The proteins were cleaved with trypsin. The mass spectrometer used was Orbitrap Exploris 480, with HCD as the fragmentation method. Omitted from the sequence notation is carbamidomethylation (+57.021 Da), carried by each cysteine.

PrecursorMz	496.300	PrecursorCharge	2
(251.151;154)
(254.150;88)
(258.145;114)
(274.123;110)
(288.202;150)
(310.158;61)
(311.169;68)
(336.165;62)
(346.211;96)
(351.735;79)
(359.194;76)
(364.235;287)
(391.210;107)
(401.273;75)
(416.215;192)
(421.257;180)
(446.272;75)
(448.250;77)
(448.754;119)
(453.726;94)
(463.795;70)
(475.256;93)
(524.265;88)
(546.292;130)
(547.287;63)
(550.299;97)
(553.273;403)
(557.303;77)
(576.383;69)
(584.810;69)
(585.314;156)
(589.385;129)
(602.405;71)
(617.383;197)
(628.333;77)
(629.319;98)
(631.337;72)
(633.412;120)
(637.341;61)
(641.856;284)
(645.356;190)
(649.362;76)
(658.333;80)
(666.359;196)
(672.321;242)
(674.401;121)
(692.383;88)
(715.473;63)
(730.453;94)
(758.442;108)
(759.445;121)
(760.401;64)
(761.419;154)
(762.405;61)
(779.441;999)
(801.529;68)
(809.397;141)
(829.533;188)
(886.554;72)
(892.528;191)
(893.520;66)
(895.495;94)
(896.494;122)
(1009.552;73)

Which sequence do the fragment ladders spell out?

Precursor record: m/z 496.300 | charge 2+ | neutral mass 990.585 Da.

y series, read from the C-terminus, beginning at water plus a proton (19.018):
y? 359.194: +340.176 = an open gap
y? 416.215: +57.021 = G
y? 553.273: +137.058 = H
y? 666.359: +113.086 = L/I
y? 779.441: +113.082 = L/I
y? 892.528: +113.087 = L/I
End of the y ladder to MH+: 99.06 = V

The b-ion series, read from the N-terminus, with a start of 1.007 (one proton):
b? 576.383: +575.376 = an open gap
b? 633.412: +57.029 = G
b? 829.533: +196.121 = a gap that may be P + V (this step gives no order)
b? 886.554: +57.021 = G
Final b -> MH+ less water: 87.03 = S

These singly charged ions give only part of the sequence: VLLLHG[196.121]GS. Mass does not tell L from I, so L stands for either.

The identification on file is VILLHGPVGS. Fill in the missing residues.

PV weighs 196.121, for the gap of 196.121.
The peptide's calculated mass is 990.586 Da.

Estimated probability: 99%
Peak labels: 254.150: int(GPV), 359.194: y(4), 364.235: int(LLH), 391.210: int(HGPV), 416.215: y(5), 421.257: int(LLHG), 553.273: y(6), 576.383: b(5), 633.412: b(6), 666.359: y(7), 779.441: y(8), 829.533: b(8), 886.554: b(9), 892.528: y(9)